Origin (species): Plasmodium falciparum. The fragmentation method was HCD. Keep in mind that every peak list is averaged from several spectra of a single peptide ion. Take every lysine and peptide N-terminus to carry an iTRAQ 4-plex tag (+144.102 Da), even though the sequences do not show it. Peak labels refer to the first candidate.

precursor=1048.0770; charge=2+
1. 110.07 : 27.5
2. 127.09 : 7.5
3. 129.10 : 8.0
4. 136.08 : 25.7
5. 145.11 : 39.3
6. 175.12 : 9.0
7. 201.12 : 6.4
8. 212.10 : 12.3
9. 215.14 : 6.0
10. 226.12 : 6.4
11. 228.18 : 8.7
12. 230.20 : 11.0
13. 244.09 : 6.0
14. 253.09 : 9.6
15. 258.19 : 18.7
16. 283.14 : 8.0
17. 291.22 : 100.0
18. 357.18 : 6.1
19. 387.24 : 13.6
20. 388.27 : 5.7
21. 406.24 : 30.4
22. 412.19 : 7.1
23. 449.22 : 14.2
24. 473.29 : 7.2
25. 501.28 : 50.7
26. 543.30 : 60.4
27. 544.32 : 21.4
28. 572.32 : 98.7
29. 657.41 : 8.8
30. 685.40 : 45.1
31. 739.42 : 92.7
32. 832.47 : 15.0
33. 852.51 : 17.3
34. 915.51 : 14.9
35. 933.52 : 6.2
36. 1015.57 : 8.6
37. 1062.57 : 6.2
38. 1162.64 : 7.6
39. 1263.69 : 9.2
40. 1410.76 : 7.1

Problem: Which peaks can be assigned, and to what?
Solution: 110.07 is Imm-H | 136.08 is Imm-Y | 145.11 is intact tag | 230.20 is a1 | 244.09 is internal EN | 253.09 is internal HD | 258.19 is b1 | 291.22 is y1 | 387.24 is b2 | 406.24 is y2 | 412.19 is internal TFY | 449.22 is internal PVHD | 473.29 is a3 | 501.28 is b3 | 543.30 is y3 | 544.32 is a4 | 572.32 is b4 | 657.41 is a5 | 685.40 is b5 | 739.42 is y5 | 832.47 is b6 | 852.51 is y6 | 915.51 is b7-H2O | 933.52 is b7 | 1015.57 is y7 | 1062.57 is b8-H2O | 1162.64 is y8 | 1263.69 is y9 | 1410.76 is y10

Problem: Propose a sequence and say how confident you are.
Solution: IENALFTFYLPVHDK
Estimated confidence: confident
Alternatives: -

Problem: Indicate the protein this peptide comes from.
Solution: Plasmepsin II (PMII, Q8I6V3), residues 273 to 287.

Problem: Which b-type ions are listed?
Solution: b1, b2, b3, b4, b5, b6 and b7.

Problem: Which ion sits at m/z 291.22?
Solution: m/z 291.22 is y1: the last residue (K), charge 1+.